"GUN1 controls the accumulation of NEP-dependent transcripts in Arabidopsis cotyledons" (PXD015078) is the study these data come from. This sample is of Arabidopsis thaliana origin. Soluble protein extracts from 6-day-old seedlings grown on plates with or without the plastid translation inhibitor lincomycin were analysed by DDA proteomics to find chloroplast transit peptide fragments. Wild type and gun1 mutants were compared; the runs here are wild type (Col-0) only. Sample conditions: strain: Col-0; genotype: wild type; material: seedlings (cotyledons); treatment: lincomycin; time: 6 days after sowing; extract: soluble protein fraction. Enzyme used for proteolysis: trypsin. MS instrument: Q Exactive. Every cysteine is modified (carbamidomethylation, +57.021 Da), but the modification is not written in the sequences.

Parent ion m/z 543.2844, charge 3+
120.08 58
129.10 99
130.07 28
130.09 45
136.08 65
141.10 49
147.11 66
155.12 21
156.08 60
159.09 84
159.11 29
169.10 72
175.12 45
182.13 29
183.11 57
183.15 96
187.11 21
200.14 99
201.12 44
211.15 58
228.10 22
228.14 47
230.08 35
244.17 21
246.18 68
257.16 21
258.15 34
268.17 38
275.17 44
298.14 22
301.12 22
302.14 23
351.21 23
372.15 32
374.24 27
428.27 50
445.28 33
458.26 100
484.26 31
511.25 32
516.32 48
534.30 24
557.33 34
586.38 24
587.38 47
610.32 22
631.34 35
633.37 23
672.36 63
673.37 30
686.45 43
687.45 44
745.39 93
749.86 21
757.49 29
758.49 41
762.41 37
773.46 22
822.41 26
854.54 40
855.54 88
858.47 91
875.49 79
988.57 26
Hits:
* DGTTQGPLINDAAVQK 99%
Chemical formula: C68H114N20O26; Calculated mass: 1626.8213 Da; Neutral mass: 1626.831 Da; Residues the ladder does not order: D1-L8
Identified fragments: 129.10 is y1-H2O; 130.09 is y1-NH3; 147.11 is y1; 257.16 is y2-H2O; 258.15 is y2-NH3; 275.17 is y2; 374.24 is y3; 445.28 is y4; 516.32 is y5; 631.34 is y6; 745.39 is y7; 858.47 is y8